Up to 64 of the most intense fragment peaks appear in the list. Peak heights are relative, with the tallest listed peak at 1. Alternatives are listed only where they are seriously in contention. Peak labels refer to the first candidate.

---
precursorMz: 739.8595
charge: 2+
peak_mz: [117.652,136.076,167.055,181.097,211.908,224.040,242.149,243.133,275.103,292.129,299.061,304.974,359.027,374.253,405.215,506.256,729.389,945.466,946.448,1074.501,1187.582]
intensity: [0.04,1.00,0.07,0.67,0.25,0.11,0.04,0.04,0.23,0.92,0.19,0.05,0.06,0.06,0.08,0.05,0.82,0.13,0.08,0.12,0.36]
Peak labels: y3 at 374.253; y6 at 729.389; y8 at 945.466; y9 at 1074.501; y10 at 1187.582; b2 at 292.129; b3 at 405.215; b2-NH3 at 275.103; int. QL at 242.149; int. LE at 243.133; Y immonium at 136.076
Leading candidate: YQLETDPEEARK - fairly high
Precursor mass error: -0.3 ppm | Bond coverage: 5 of 11 | Taxon: Bacillus subtilis | Measured neutral mass: 1477.704 Da

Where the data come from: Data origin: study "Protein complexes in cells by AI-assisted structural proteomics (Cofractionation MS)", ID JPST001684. organism=Bacillus subtilis subsp. subtilis str. 168. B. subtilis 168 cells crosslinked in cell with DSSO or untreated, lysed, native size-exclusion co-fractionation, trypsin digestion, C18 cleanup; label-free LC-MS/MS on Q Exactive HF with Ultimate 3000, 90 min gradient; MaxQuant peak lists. Proteins were digested with trypsin.